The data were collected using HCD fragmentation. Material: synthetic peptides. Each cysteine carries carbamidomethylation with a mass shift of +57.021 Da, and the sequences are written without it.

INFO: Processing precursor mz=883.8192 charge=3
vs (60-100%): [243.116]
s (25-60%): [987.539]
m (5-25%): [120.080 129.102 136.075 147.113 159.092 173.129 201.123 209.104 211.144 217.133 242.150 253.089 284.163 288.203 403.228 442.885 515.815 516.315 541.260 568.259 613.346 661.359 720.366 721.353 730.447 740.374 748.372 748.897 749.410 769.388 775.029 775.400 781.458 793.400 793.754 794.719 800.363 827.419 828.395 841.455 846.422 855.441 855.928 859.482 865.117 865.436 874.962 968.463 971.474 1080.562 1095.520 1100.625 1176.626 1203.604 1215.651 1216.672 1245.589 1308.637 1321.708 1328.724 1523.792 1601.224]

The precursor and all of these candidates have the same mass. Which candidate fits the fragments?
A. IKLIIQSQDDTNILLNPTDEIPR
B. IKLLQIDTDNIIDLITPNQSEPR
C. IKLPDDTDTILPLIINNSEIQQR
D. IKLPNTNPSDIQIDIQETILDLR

D fits best. Matched b and y ions stand at 1 for A, 0 for B, 1 for C and 14 for D.

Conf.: firm
Marked peaks: 288.203 y_2, 403.228 y_3, 516.315 y_4, 541.260 int(PSDIQ), 661.359 b_12^2, 730.447 y_6, 775.400 b_14^2, 781.458 b_7, 859.482 y_7, 987.539 y_8, 1080.562 b_10, 1100.625 y_9, 1176.626 b_11-NH3, 1215.651 y_10, 1321.708 b_12, 1328.724 y_11